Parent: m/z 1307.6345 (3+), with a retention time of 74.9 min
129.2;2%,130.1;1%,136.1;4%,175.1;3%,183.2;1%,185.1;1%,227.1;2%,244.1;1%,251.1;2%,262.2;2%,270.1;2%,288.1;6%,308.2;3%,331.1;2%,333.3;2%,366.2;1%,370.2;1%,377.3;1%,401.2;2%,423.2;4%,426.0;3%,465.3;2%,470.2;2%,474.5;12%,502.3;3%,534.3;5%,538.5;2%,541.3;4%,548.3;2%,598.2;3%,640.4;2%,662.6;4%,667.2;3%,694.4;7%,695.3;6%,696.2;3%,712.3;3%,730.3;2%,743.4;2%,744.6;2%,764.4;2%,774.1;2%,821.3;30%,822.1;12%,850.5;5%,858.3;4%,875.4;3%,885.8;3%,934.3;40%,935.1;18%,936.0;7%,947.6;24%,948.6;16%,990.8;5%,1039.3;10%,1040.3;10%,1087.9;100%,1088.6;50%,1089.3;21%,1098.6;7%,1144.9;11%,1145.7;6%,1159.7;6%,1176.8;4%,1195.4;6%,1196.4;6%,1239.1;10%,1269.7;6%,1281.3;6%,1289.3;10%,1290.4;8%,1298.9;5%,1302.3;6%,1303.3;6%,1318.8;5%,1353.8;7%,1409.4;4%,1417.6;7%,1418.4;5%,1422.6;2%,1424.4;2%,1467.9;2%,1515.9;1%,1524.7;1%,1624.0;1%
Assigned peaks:
136.1: imm. Y
175.1: y1
262.2: y2
270.1: b3-H2O
288.1: b3
333.3: y3
426.0: y8^2+
470.2: y4
474.5: y9^2+
541.3: y5
598.2: b5
640.4: y6
662.6: y12^2+
694.4: b6-H2O
712.3: b6
821.3: y15^2+
850.5: y8
858.3: b7-NH3
875.4: b7
934.3: y17^2+
947.6: y9
948.6: y9 isotope
990.8: y18^2+
1039.3: y19^2+
1087.9: y20^2+
1088.6: b9
1144.9: y21^2+
1159.7: y11-NH3
1176.8: y11
1195.4: y22^2+
1239.1: y23^2+
1289.3: y24^2+
What it could be: {"GDDYFNYNVQQTSTNPPLPEPGYFTKPPLVAHASR": "99%"}
Formula: C178H258N46O55; Matched intensity: 64%; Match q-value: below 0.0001; Stretches of unproven order: G1-D3, Y4-F5, N8-V9, P19-E20, P21-Y23, T25-K26, P28-L29

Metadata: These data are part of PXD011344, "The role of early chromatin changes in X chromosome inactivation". Taxonomy: Mus musculus. Experimental condition: strain: TX1072 female embryonic stem cell line or derived clone; material: embryonic stem cell nuclear extract; extract: anti-FLAG immunoprecipitation, on-bead digest. The digestion used trypsin. The measurements used Orbitrap Fusion as the mass spectrometer and HCD for fragmentation. Fragment m/z values are accurate only to about 0.5.